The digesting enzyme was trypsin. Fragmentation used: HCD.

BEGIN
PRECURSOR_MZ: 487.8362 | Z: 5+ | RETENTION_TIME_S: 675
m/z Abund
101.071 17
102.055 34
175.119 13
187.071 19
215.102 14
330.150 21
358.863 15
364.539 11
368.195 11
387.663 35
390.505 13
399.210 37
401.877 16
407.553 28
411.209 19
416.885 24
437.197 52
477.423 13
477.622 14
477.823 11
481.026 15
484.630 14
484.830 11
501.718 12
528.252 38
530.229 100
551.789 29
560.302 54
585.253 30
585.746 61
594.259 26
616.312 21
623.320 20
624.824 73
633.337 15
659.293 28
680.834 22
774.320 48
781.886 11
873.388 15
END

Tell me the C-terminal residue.
Arginine, symbol R.

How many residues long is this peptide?
It contains 20 residues.

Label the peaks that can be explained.
mz,ion
101.071,immonium Q
102.055,immonium E
175.119,y1
187.071,GE internal
215.102,VD internal
330.150,y5^2
387.663,y6^2
399.210,y3
416.885,b10^3
437.197,y7^2
501.718,y8^2
528.252,y4
530.229,y9^2
551.789,b9-NH3^2
560.302,b9^2
585.253,y10-H2O^2
585.746,y10-NH3^2
594.259,y10^2
616.312,b10-NH3^2
624.824,b10^2
659.293,y5
774.320,y6
781.886,b13^2
873.388,y7

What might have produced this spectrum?
KKLC[+57.0215]FKENAEQGEVDMESHR (confidence 0.99)

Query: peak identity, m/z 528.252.
The annotation at m/z 528.252 is y4, which stands for the last 4 residues (ESHR), charge 1+.

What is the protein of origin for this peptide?
CD99 antigen (CD99, P14209), residues 151 to 170.

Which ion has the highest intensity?
The peak at m/z 530.229 comes from y9^2, that is, the last 9 residues (GEVDMESHR), charge 2+.

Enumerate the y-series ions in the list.
y1, y3, y4, y5, y6, y7, y8, y9 and y10.